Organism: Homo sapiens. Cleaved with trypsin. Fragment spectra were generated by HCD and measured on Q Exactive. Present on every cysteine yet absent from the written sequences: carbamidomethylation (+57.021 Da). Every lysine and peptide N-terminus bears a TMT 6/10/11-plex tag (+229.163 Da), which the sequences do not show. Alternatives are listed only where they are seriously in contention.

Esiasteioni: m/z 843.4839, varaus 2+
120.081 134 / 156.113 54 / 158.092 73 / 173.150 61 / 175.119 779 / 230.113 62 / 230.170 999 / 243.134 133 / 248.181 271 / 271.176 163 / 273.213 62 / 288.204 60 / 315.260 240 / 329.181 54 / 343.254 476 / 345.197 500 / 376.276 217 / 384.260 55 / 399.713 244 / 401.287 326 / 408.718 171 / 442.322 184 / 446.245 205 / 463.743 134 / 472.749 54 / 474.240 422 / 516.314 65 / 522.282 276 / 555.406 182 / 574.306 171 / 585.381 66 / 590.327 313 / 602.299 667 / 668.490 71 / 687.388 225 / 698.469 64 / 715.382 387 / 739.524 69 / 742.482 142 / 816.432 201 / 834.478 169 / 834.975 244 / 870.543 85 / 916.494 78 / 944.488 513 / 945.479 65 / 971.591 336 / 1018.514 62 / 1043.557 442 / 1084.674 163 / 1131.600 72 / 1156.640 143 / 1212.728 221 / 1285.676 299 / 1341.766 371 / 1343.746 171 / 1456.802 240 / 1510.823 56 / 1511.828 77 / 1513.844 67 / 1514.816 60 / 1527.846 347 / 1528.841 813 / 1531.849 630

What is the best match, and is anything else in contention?
DEQITQVLELLR
Confidence in the match: 99%

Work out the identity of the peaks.
ion	m/z
intact tag	230.170
y_1	175.119
b_3	602.299
b_6	944.488
b_1	345.197
b_7	1043.557
b_2	474.240
b_4	715.382
y_11	1341.766
y_8	971.591
y_3	401.287
b_9	1285.676
parent-NH3(2+)	834.975
a_4	687.388
y_10	1212.728
a_2	446.245
b_5	816.432
a_3	574.306
parent-H2O(2+)	834.478
y_9	1084.674
y_2-NH3	271.176
b_8	1156.640
y_6	742.482
LE internal	243.134
y_7	870.543
a_6	916.494
y_1-NH3	158.092
TQ internal	230.113
y_2	288.204
y_3-NH3	384.260
TQV internal	329.181

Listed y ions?
y1, y2, y3, y6, y7, y8, y9, y10 and y11.